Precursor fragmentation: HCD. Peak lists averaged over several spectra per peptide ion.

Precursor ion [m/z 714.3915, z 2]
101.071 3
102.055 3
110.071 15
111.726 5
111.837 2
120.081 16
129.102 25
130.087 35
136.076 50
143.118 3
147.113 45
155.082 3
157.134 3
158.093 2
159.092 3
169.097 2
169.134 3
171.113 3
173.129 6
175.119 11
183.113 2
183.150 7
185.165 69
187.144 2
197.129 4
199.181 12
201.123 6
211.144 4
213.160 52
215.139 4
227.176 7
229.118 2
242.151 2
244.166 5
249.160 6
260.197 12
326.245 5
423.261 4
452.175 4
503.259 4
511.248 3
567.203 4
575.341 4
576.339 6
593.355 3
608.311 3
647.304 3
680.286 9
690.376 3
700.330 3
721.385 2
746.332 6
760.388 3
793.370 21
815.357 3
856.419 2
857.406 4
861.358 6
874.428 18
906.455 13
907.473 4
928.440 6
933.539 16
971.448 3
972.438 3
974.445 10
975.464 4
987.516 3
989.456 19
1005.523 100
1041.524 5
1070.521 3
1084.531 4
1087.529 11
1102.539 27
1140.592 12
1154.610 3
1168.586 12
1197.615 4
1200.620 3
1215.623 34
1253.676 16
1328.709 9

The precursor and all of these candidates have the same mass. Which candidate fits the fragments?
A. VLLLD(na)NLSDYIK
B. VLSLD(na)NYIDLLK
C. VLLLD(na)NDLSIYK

A - VLLLD(na)NLSDYIK. Ion types: b and y; matched: 14 for A, 7 for B and 12 for C.

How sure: almost certain
Ions assigned: 129.102 [y1-H2O], 130.087 [y1-NH3], 136.076 [immonium Y], 147.113 [y1], 173.129 [internal LS-CO], 183.113 [internal LS-H2O], 185.165 [a2], 199.181 [internal LL-CO], 201.123 [internal LS], 213.160 [b2], 227.176 [internal LL], 260.197 [y2], 326.245 [b3], 423.261 [y3], 452.175 [internal D(na)NLS], 576.339 [b5], 608.311 [y10++], 690.376 [b6], 971.448 [y8-H2O], 972.438 [y8-NH3], 987.516 [b9-H2O], 989.456 [y8], 1005.523 [b9], 1084.531 [y9-H2O], 1102.539 [y9], 1140.592 [a10], 1168.586 [b10], 1197.615 [y10-H2O], 1215.623 [y10], 1328.709 [y11]